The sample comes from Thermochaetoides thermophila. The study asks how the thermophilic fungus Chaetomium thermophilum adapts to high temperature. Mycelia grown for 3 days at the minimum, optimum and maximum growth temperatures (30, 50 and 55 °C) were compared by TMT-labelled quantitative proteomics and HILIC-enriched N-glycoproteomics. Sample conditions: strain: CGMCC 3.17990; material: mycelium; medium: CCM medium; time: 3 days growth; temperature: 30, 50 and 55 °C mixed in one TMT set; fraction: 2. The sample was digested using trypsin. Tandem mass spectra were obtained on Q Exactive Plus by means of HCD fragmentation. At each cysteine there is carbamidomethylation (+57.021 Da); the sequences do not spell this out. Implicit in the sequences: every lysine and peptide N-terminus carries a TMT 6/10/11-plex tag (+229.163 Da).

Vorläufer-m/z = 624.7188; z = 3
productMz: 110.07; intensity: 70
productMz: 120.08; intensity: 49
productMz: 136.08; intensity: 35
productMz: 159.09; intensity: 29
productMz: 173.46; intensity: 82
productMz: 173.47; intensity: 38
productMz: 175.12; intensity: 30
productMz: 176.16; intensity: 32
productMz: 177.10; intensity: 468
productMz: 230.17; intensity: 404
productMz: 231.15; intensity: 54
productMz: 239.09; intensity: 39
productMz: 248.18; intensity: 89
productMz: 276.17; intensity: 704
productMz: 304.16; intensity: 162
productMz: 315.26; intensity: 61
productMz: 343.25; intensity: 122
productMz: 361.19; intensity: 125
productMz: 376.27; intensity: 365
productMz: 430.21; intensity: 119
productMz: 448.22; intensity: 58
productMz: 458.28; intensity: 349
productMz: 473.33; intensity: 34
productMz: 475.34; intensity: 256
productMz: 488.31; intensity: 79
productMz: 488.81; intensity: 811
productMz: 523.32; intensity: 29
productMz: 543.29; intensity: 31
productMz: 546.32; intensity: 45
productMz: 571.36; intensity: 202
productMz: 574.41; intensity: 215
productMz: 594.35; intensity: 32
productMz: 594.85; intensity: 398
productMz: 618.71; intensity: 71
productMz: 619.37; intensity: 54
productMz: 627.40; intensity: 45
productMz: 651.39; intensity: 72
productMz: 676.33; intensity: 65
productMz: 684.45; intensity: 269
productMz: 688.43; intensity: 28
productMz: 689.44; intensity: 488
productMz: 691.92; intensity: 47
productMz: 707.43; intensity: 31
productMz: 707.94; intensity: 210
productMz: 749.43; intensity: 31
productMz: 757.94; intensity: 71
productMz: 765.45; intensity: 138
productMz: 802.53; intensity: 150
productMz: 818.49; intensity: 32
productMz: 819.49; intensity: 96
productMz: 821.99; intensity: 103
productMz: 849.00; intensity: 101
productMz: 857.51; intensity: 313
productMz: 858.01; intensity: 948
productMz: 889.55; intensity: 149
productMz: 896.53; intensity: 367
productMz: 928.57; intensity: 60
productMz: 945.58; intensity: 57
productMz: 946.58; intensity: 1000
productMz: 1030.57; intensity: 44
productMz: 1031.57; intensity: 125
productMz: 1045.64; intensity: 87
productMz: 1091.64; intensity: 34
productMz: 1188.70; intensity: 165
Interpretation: IDIIPDKENK [0.99]
Modified residues: only the fixed ones
Elemental formula: C76[13C]12H149N16[15N]3O24
Calculated monoisotopic mass: 1871.1336 Da
Error: +0.5 ppm
Share of listed intensity explained: 38%
Source protein: Heat shock protein hsp90-like protein (CTHT_0068330, G0SH15)
Measured neutral mass: 1871.135 Da
Residues the ladder does not order: none
Annotation: whole tag = 230.17, a1 = 315.26, b1 = 343.25, y1 = 376.27, b2 = 458.28, y4(2+) = 488.81, y5(2+) = 546.32, b3 = 571.36, y6(2+) = 594.85, precursor-H2O(3+) = 618.71, y3 = 619.37, b7(2+) = 627.40, y7(2+) = 651.39, b4 = 684.45, b8(2+) = 691.92, y8(2+) = 707.94, y9(2+) = 765.45, b6 = 896.53, y5 = 1091.64, y6 = 1188.70